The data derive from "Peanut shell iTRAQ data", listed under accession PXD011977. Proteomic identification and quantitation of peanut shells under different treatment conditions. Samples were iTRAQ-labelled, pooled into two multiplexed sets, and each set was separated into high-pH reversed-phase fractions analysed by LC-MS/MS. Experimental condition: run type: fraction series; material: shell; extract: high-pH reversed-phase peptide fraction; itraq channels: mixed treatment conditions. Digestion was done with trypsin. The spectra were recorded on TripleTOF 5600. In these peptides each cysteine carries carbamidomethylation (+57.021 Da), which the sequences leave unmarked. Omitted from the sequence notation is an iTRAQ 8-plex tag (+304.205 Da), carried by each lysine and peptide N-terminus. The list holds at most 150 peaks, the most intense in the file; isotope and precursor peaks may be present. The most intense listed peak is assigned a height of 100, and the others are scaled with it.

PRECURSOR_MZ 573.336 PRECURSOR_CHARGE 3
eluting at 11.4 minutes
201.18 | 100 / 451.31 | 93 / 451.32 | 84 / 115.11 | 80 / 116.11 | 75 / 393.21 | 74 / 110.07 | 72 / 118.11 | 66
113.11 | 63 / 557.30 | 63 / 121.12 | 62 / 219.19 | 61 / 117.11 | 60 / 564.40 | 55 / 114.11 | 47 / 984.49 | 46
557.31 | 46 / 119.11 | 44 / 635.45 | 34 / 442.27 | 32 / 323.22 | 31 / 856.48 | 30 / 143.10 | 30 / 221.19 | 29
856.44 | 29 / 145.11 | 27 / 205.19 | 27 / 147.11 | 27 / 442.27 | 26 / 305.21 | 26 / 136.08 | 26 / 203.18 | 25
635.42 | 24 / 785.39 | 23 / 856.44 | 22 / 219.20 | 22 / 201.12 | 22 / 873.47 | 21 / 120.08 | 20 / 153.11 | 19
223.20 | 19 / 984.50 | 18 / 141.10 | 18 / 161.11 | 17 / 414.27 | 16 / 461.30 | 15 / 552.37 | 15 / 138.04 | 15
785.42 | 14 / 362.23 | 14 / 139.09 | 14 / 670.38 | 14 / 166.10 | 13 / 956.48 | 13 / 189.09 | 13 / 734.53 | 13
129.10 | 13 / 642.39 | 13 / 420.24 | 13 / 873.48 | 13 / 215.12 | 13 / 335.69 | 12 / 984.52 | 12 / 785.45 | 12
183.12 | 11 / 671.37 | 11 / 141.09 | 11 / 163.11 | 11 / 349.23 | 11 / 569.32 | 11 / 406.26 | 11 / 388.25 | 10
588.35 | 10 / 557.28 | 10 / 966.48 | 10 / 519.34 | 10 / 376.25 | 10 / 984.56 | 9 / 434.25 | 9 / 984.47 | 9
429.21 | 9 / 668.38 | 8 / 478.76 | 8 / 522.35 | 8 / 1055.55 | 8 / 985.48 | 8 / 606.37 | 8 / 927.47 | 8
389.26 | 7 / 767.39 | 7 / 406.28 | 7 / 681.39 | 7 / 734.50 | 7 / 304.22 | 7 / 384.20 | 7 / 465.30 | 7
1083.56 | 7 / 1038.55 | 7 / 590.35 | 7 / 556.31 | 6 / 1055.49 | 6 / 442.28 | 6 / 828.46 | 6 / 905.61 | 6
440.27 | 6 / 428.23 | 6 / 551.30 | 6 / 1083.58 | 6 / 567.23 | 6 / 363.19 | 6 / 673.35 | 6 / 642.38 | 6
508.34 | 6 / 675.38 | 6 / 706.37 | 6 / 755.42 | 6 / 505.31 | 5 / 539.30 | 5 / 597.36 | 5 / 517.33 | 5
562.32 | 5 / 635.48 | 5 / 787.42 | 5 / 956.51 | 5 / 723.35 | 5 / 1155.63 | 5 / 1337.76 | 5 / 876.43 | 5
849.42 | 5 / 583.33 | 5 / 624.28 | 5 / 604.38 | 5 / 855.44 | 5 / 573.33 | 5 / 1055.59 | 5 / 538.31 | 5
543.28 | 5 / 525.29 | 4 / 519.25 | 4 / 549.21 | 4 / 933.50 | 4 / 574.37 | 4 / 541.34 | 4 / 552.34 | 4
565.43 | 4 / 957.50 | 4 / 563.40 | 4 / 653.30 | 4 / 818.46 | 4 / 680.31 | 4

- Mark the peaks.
  451.32 (y1); 564.40 (y2); 635.45 (y3); 734.50 (y4); 442.27 (b1); 557.30 (b2); 670.38 (b3); 335.69 (b3^2+); 785.42 (b4); 393.21 (b4^2+); 856.44 (b5); 984.50 (b6); 1083.58 (b7); 767.39 (b4-H2O); 384.20 (b4-H2O^2+); 966.48 (b6-H2O); 414.27 (a1); 642.39 (a3); 110.07 (imm(H)); 305.21 (whole tag); 113.11 (tag reporter); 114.11 (tag reporter); 115.11 (tag reporter); 116.11 (tag reporter); 117.11 (tag reporter); 118.11 (tag reporter); 119.11 (tag reporter); 121.12 (tag reporter)

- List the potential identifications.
  HDLDAQVALK
Confidence: 99%

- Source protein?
  phosphoglucomutase (alpha-D-glucose-1,6-bisphosphate-dependent) (DS421_19g675230, A0A6B9VF09), residues 594 to 603; it is shared, with other genes numbering 3.

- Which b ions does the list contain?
  b1, b2, b3, b4, b5, b6 and b7.

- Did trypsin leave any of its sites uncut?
  Zero.

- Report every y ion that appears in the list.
  y1, y2, y3 and y4.